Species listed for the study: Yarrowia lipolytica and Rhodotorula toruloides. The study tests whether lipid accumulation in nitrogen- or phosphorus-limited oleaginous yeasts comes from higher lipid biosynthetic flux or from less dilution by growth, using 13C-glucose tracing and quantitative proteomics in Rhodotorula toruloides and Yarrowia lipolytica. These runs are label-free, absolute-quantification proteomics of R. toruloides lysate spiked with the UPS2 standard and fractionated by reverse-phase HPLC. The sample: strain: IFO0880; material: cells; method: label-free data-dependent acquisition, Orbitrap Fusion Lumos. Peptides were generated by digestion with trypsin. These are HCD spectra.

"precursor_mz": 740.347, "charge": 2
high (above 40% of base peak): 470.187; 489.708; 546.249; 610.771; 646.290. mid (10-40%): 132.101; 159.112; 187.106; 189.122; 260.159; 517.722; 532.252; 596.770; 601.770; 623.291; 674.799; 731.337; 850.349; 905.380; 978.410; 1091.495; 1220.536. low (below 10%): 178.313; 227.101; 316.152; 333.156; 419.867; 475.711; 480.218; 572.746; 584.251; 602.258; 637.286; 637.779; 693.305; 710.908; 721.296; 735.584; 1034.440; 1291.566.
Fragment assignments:
| m/z | ion |
|---|---|
| 132.101 | y1 |
| 159.112 | a2 |
| 187.106 | b2 |
| 189.122 | y2 |
| 260.159 | y3 |
| 316.152 | b3 |
| 489.708 | b8++ |
| 546.249 | b9++ |
| 584.251 | b5 |
| 601.770 | b10-H2O++ |
| 602.258 | b10-NH3++ |
| 610.771 | b10++ |
| 637.286 | b11-H2O++ |
| 637.779 | b11-NH3++ |
| 646.290 | b11++ |
| 674.799 | b12++ |
| 721.296 | b6 |
| 731.337 | precursor-H2O++ |
| 850.349 | b7 |
| 978.410 | b8 |
| 1091.495 | b9 |
| 1220.536 | b10 |
| 1291.566 | b11 |
Peptide: SVEMHHEQLEAGL [0.99]
Calculated monoisotopic mass: 1478.6824 Da | Explained intensity: 74% | Cleavages seen: 10 of 12 | Peptide ends: one end was not made by the enzyme